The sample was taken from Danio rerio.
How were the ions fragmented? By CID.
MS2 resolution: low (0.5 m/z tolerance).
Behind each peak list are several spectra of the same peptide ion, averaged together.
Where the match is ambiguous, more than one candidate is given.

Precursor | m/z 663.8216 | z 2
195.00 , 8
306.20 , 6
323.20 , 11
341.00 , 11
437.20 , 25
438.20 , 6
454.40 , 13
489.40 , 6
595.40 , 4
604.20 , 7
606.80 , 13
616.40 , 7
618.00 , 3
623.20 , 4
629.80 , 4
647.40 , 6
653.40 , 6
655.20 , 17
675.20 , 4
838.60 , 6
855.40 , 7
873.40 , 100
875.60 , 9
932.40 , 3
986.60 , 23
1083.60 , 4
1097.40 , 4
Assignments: [(489.40, "y4+"), (604.20, "y5+ +D"), (873.40, "y8+ +PTA"), (986.60, "y9+ +L"), (606.80, "y11++ +PE"), (341.00, "b3+ +NPE"), (454.40, "b4+ +L"), (838.60, "b8+"), (1083.60, "b10+ +NM"), (855.40, "y8-H2O+"), (195.00, "b2-NH3+"), (323.20, "b3-H2O+"), (437.20, "b4-NH3+"), (655.20, "precursor-H2O++"), (438.20, "b4-NH3+ isotope")]
Possible identities:
1) NPELPTADNMPK - 99%
Modifications: none
Formula: C56H91N15O20S
Calculated mass: 1325.6286 Da
Matched intensity: 81%
Protein match: Dihydropyrimidine dehydrogenase [NADP(+)] (dpyd, Q6NYG8)
Residues: 173-184
Species: Danio rerio